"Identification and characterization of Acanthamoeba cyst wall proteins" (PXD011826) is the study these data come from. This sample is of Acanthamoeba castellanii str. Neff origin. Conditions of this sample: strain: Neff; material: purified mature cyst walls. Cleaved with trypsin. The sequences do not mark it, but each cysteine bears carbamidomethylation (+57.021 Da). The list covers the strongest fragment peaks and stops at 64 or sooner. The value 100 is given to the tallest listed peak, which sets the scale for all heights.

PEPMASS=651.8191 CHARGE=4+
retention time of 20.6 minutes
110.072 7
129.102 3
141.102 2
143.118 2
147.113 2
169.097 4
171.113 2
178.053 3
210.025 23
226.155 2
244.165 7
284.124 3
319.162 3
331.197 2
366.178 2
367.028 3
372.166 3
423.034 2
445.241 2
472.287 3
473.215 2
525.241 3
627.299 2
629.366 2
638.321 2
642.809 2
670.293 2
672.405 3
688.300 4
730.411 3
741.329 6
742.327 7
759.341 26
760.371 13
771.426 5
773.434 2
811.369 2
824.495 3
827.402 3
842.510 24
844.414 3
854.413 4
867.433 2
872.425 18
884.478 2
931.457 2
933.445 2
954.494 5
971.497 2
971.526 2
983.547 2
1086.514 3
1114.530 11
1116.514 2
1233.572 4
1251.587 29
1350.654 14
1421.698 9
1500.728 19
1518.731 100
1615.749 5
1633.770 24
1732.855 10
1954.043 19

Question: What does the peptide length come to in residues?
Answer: It has 24 residues.

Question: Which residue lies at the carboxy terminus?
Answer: Lysine, i.e. K.

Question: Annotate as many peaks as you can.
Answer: 147.11: y1 +K; 244.17: y2 +P; 331.20: y3 +S; 445.24: y4 +N; 629.37: y6 +AI; 730.41: y7 +T; 954.49: y9 +SH; 1114.53: y10 +C; 1251.59: y11 +H; 1350.65: y12 +V; 1421.70: y13 +A; 1518.73: y14 +P; 1633.77: y15 +D; 1732.86: y16 +V; 372.17: b3 +SFH; 473.22: b4 +T; 688.30: b6 +TN; 759.34: b7 +A; 872.43: b8 +L; 971.50: b9 +V; 1086.51: b10 +D; 129.10: y1-18; 226.16: y2-18; 1233.57: y11-18; 1500.73: y14-18; 1615.75: y15-18; 670.29: b6-18; 741.33: b7-18; 742.33: b7-17; 854.41: b8-18; 141.10: int. PA-28; 143.12: int. AV-28; 169.10: int. PA; 171.11: int. AV; 284.12: int. DPA; 110.07: imm(H)

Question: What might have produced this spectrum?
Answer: SFHTTNALVDPAVHCSHTAINSPK (confidence 99%)

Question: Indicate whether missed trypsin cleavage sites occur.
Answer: No site was missed.